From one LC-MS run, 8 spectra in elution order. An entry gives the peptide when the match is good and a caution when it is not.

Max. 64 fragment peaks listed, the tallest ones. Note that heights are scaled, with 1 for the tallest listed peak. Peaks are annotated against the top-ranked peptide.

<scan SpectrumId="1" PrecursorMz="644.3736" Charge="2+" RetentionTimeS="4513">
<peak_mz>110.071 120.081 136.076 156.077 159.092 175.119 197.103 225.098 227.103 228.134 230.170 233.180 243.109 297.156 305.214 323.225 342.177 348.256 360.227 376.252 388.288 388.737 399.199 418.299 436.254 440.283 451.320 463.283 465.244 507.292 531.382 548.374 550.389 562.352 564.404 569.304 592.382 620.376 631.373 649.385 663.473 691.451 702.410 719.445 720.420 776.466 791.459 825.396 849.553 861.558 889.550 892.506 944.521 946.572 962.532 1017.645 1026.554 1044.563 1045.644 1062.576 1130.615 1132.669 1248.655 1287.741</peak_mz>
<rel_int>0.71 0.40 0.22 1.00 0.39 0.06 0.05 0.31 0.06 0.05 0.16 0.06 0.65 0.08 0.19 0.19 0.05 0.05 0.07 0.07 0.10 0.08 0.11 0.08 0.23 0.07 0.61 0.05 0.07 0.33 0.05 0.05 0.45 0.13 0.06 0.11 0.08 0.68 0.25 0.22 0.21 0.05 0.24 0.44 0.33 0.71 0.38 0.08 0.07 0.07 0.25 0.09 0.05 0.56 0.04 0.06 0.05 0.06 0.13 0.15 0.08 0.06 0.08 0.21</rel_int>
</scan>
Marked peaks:
110.07 imm. H
156.08 y1
225.10 y2-H2O
228.13 int(GLG)
243.11 y2
305.21 tag ion
342.18 y3
399.20 y4
436.25 b1
507.29 b2
569.30 y6
592.38 a3
620.38 b3
691.45 a4
719.45 b4
776.47 b5
861.56 a6
889.55 b6
946.57 b7
1017.65 a8
1045.64 b8
1132.67 b9
1287.74 parent
Rank 1: [+304.2071]-MALVGLGVSH (confidence 0.99)
Calculated monoisotopic mass: 1286.7341 Da | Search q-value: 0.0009 | Source protein: Cytochrome b-c1 complex subunit 2, mitochondrial (Uqcrc2, P32551)

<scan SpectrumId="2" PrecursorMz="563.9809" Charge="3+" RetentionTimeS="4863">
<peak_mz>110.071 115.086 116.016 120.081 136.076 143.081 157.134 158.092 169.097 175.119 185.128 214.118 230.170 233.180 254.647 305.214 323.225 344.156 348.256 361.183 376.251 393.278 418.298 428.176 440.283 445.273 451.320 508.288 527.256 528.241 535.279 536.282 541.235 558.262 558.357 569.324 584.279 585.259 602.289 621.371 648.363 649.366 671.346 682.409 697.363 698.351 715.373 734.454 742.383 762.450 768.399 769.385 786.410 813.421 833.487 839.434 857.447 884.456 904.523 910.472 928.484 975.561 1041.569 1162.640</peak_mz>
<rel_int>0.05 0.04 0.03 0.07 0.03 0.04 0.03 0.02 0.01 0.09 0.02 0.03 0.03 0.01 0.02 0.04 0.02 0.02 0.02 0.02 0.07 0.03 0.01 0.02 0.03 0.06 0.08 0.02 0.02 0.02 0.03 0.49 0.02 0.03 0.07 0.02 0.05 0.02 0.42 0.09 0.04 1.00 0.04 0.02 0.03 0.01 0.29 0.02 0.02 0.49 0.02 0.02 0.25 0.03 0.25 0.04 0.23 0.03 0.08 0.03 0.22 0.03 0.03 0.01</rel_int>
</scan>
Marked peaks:
115.09 int(AA-CO)
143.08 int(AA)
157.13 int(LA-CO)
158.09 y1-NH3
175.12 y1
185.13 int(LA)
214.12 int(AAA)
305.21 tag ion
344.16 y3-NH3
348.26 a1
361.18 y3
376.25 b1
508.29 a2
527.26 y5-H2O
528.24 y5-NH3
536.28 b2
584.28 y6-H2O
585.26 y6-NH3
602.29 y6
621.37 a3
649.37 b3
697.36 y7-H2O
698.35 y7-NH3
715.37 y7
734.45 a4
762.45 b4
768.40 y8-H2O
769.39 y8-NH3
786.41 y8
833.49 b5
839.43 y9-H2O
857.45 y9
904.52 b6
910.47 y10-H2O
928.48 y10
975.56 b7
1041.57 y11
Rank 1: [+304.2071]-AC[+57.0215]LLAAALGT[-18.0106]TGER (confidence 0.45); or [+304.2071]-AC[+57.0215]LLAAALGTT[-18.0106]GER (confidence 0.45)
The site of the modification is ambiguous.
Source protein: Kelch repeat and BTB domain containing 11 (Kbtbd11, D4A5J1)

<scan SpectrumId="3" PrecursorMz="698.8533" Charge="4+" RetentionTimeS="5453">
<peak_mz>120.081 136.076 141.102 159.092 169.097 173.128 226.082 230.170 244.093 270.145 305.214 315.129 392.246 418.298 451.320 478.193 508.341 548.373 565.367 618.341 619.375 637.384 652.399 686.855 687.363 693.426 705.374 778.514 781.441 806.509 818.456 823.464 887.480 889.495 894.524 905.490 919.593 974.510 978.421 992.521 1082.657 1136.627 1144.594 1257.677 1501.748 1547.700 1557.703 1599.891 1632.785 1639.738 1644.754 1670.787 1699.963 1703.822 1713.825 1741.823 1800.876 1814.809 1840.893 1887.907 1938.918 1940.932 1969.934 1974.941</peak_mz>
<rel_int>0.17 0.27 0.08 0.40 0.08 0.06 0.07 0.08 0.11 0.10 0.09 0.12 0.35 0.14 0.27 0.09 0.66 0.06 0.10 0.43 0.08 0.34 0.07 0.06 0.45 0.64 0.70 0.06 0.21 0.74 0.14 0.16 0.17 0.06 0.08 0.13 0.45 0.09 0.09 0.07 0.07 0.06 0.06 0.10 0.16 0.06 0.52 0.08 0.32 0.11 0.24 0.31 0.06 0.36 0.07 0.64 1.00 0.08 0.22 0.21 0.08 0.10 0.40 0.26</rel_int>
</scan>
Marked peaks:
141.10 int(PA-CO)
159.09 imm. W
169.10 int(PA)
305.21 tag ion
392.25 b1
451.32 y1
508.34 y2
618.34 b3
619.38 y3-H2O
637.38 y3
686.86 y9^2
687.36 b4-H2O
705.37 b4
818.46 b5
823.46 y4
887.48 b6-H2O
905.49 b6
974.51 b7-H2O
992.52 b7
1501.75 y10
1557.70 b12
1632.79 y11
1670.79 b13
1703.82 y12
1713.83 a14
1741.82 b14
1800.88 y13
1840.89 b15
1887.91 y14
1969.93 b16
1974.94 y15
Rank 1: [+304.2071]-SPESLSSPAMEDLAVEWEGK[+304.2071] and a sodium ion in place of a proton (+21.982 Da), position not fixed by the fragments (confidence 0.90)

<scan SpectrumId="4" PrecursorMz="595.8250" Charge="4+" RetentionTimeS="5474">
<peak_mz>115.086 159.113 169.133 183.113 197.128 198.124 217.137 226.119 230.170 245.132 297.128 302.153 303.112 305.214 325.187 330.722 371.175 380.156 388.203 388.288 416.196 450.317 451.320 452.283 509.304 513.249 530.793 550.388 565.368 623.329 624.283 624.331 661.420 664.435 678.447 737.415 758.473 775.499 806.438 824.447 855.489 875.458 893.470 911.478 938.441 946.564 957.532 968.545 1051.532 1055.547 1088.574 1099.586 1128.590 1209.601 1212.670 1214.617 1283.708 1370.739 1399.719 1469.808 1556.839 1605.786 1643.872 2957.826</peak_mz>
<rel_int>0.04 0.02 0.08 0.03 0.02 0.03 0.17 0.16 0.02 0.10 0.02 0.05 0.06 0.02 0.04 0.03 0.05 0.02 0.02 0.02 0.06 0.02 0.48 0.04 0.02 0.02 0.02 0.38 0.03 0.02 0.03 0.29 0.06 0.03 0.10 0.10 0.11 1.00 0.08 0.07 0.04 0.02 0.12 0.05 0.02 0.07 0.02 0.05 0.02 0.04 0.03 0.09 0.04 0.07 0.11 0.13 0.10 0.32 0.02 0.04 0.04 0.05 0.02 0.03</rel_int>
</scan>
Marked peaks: no assignments
Rank 1: unknown

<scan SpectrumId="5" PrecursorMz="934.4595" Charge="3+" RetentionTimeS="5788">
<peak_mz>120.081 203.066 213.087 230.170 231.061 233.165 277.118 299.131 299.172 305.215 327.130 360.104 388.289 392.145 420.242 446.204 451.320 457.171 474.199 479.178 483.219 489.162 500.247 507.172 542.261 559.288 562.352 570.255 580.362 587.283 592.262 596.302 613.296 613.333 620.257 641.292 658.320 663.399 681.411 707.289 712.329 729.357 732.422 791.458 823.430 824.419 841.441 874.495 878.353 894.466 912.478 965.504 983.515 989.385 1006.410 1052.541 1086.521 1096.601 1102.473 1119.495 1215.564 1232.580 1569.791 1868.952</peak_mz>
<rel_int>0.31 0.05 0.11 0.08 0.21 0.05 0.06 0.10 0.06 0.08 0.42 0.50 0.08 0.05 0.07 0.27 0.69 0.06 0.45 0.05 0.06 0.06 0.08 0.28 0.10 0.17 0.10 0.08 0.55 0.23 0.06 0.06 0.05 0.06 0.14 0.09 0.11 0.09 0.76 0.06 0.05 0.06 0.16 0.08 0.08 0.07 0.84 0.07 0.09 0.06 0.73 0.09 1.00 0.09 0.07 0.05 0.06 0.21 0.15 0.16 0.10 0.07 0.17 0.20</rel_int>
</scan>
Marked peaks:
120.08 imm. F
203.07 a2
213.09 int(PD)
231.06 b2
277.12 int(EF)
299.17 int(GQL)
305.22 tag ion
327.13 int(PDN)
360.10 b3
392.15 int(DEF)
451.32 y1
474.20 int(PDNF)
479.18 a4
489.16 b4-H2O
507.17 b4
562.35 y2-H2O
580.36 y2
587.28 int(PDNFI)
592.26 a5
613.33 y8-H2O^2
620.26 b5
658.32 int(PDNFIA)
663.40 y3-H2O
681.41 y3
707.29 b6
823.43 y4-H2O
824.42 y4-NH3
841.44 y4
878.35 b8
894.47 y5-H2O
912.48 y5
965.50 y6-H2O
983.52 y6
989.39 b9-NH3
1006.41 b9
1096.60 y7
1102.47 b10-NH3
1119.50 b10
1215.56 b11-NH3
1232.58 b11
1569.79 y11
Rank 1: DDEFLSNGQLLPDNFIAAC[+57.0215]TEK[+304.2071] (confidence 0.99)
Calculated monoisotopic mass: 2800.3550 Da | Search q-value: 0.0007 | Source protein: S-formylglutathione hydrolase (Esd, B0BNE5)

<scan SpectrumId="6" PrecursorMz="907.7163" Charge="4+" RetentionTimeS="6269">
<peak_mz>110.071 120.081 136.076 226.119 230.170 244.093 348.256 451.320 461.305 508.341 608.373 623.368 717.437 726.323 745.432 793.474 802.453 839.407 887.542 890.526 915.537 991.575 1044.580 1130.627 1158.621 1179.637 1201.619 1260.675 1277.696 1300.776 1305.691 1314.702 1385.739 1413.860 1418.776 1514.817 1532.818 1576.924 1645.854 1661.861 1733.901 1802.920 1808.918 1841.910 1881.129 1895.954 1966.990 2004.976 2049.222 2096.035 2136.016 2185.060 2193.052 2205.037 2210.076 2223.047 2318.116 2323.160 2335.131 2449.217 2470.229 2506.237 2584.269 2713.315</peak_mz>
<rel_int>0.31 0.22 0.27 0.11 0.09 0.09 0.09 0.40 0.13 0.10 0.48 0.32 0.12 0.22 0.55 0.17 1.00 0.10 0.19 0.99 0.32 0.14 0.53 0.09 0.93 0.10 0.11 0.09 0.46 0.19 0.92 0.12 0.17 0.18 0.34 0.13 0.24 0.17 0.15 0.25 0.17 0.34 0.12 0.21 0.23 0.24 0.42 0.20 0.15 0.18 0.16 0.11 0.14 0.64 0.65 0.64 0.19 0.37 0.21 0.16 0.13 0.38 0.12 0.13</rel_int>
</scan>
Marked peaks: no assignments
Rank 1: unidentified

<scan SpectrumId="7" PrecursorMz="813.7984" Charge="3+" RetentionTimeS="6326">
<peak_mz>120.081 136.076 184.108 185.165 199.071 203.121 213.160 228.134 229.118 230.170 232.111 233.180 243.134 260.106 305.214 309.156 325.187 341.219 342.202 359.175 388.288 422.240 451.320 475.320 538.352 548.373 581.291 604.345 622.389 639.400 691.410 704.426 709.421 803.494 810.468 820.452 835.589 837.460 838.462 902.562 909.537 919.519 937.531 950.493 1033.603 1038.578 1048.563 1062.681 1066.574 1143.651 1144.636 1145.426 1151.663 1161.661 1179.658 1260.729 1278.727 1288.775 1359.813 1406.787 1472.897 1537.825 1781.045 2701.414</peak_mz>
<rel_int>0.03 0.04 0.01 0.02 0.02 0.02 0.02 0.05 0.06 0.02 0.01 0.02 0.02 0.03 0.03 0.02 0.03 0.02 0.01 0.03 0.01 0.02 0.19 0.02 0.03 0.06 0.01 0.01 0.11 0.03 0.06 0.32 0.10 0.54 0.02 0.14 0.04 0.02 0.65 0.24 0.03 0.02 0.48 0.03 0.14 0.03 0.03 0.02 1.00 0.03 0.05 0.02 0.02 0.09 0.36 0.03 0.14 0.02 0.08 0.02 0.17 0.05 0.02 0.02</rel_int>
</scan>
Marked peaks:
120.08 imm. F
185.17 int(LV-CO)
213.16 int(LV)
228.13 int(VQ)
229.12 int(EV)
232.11 int(QM-CO)
243.13 int(EL)
260.11 int(QM)
305.21 tag ion
341.22 int(LVQ)
342.20 int(VEL)
359.18 int(VQM)
451.32 y1
475.32 b2
622.39 b3
691.41 b4-H2O
704.43 y4
709.42 b4
803.49 y5
810.47 a5
820.45 b5-H2O
838.46 b5
902.56 y6
909.54 a6
919.52 b6-H2O
937.53 b6
1033.60 y7
1038.58 a7
1048.56 b7-H2O
1066.57 b7
1143.65 y8-H2O
1144.64 y8-NH3
1151.66 a8
1161.66 y8
1179.66 b8
1260.73 y9
1278.73 b9
1406.79 b10
1537.83 b11
Rank 1: [+304.2071]-LGFSEVELVQMVVD[-18.0106]GVK[+304.2071] (confidence 0.85); or other (confidence 0.15)
Calculated monoisotopic mass: 2438.3740 Da | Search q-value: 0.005 | Source protein: Creatine kinase B-type (Ckb, P07335)

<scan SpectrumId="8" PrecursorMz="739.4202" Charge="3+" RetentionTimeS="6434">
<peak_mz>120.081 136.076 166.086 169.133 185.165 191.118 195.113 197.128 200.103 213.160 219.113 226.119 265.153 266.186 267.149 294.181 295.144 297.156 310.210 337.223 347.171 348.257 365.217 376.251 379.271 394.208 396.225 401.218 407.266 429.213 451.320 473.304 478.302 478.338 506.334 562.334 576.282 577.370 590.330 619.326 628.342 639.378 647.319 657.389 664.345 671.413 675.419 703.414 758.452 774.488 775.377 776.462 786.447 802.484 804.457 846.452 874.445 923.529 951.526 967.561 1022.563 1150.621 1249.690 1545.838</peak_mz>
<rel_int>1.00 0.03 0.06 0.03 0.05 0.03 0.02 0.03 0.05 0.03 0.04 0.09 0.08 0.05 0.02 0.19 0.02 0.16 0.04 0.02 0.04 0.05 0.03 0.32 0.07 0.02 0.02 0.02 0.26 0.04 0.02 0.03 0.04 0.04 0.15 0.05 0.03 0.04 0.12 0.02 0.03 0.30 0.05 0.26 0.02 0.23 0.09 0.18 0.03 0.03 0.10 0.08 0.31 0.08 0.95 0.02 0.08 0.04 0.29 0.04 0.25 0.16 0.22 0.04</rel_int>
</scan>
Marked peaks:
120.08 imm. F
166.09 y1
169.13 int(VP-CO)
185.17 int(VL-CO)
191.12 int(FA-CO)
195.11 int(PP)
197.13 int(VP)
200.10 int(AQ)
213.16 int(VL)
219.11 int(FA)
226.12 int(PQ)
265.15 y2
267.15 int(FF-CO)
294.18 int(PPV)
295.14 int(FF)
297.16 int(PQA)
310.21 int(PVL)
347.17 int(FAQ)
348.26 a1
365.22 int(APPV)
376.25 b1
394.21 int(PQAP)
396.23 int(AQVP)
407.27 int(PPVL)
429.21 int(PPSF)
473.30 b2
506.33 int(PPVLV)
576.28 int(PPSFF)
590.33 int(PQAPPV)
639.38 b4-H2O
647.32 int(PPSFFA)
657.39 b4
671.41 y6
776.46 a5
786.45 b5-H2O
804.46 b5
923.53 a6
951.53 b6
967.56 y9
1022.56 b7
1150.62 b8
1249.69 b9
1545.84 b12
Rank 1: [+304.2071]-APPSFFAQVPQAPPVLVF (confidence 0.99)
Calculated monoisotopic mass: 2215.2366 Da | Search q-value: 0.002 | Source protein: Aspartate aminotransferase, cytoplasmic (Got1, P13221)

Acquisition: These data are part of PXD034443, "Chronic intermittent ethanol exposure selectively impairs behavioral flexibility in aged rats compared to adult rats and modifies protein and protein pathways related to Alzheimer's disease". This sample is of Rattus norvegicus origin. Sample details: material: hippocampus; time: young adult (8 weeks old at start); tmt mix: ethanol gavage and water gavage rats; fraction: 17. The peptides result from digestion with trypsin. The instrument was Q Exactive HF.